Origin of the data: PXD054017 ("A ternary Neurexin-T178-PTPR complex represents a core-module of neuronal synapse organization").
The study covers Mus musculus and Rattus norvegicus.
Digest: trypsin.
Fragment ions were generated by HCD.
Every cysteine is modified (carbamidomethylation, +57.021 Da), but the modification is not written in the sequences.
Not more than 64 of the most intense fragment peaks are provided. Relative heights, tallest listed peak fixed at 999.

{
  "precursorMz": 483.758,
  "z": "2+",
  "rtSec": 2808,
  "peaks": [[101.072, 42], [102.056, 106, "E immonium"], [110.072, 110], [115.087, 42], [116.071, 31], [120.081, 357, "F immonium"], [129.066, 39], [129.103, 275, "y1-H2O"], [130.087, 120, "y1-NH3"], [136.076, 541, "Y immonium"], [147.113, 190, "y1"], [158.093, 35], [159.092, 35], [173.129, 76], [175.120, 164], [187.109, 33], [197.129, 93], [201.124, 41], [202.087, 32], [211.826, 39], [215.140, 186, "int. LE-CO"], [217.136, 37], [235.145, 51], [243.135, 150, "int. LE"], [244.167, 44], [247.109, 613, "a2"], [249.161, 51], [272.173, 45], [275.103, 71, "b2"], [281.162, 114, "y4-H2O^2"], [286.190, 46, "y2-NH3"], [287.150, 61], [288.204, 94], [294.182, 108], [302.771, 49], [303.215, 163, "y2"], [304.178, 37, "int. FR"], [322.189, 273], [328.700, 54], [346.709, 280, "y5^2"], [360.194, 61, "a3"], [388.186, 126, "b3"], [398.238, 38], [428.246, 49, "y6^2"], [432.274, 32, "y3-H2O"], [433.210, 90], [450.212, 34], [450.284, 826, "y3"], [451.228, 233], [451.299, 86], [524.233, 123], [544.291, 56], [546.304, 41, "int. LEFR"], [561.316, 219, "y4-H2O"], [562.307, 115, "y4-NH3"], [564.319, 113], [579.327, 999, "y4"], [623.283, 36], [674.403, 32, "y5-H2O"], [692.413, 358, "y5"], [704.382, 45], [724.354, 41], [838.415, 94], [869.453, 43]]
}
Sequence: (-18.01)-EYLEFRK
Chance of being right: 90%
Could also be: nothing close
Modifications: cyclisation to pyroglutamate on the N-terminus
Formula: C46H67N11O12
Monoisotopic mass: 965.4971 Da
Intensity explained: 69%
Backbone bonds with an ion: 6 of 6
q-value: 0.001
Order not shown by the fragments: none